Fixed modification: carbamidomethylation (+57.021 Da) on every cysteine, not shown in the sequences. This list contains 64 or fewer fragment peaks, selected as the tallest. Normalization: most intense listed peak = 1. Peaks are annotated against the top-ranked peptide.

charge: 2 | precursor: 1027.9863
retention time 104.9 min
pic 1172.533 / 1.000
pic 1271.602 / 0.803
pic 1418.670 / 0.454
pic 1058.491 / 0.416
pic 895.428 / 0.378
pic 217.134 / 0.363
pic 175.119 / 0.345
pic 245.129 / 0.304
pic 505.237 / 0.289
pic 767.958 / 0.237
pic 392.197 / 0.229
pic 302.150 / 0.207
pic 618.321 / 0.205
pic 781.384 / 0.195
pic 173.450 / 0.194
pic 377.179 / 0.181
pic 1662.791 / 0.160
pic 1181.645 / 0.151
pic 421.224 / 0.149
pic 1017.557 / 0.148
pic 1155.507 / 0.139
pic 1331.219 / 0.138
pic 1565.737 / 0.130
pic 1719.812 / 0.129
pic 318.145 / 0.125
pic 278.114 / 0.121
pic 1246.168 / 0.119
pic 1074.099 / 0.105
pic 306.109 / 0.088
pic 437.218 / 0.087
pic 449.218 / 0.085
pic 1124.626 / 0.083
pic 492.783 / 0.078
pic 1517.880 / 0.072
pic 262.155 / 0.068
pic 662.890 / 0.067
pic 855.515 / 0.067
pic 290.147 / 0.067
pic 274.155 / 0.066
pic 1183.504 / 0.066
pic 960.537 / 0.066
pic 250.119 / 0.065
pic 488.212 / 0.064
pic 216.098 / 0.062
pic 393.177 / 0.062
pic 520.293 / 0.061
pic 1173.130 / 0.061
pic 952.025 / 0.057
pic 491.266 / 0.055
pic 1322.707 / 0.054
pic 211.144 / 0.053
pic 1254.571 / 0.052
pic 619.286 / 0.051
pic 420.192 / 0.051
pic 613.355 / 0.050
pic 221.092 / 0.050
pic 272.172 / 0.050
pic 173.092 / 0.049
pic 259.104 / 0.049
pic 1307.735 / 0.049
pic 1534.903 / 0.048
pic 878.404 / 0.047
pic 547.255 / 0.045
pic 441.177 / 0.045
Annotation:
175.119 → y1
290.147 → y2
377.179 → y3
505.237 → y4
618.321 → y5
781.384 → y6
895.428 → y7
1058.491 → y8
1172.533 → y9
1271.602 → y10
1418.670 → y11
1565.737 → y12
1662.791 → y13
1719.812 → y14
173.092 → b2
393.177 → b4
488.212 → y4-NH3
878.404 → y7-NH3
1155.507 → y9-NH3
1254.571 → y10-NH3
318.145 → b3-H2O
619.286 → b6-H2O
216.098 → internal QS
217.134 → internal PF-CO
221.092 → internal YG
245.129 → internal PF
250.119 → internal NY-CO
278.114 → internal NY
302.150 → internal GPF
392.197 → internal PFF
441.177 → internal YNY
449.218 → internal GPFF
491.266 → internal PFFV
ID: ATYGPFFVNYNYIQSDR
Assignment confidence: very strong, 99%
Runners-up: none
PTMs: none; Elemental formula: C96H131N23O28; Intensity explained: 72%; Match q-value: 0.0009; Protein's organism: Fusobacterium nucleatum; Residues the ladder does not order: A1-T2

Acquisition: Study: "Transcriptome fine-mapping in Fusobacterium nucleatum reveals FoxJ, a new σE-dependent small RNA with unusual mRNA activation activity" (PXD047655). Derived from Fusobacterium nucleatum subsp. nucleatum ATCC 23726. The sample was digested using trypsin. Spectra were recorded on Orbitrap Fusion using HCD fragmentation.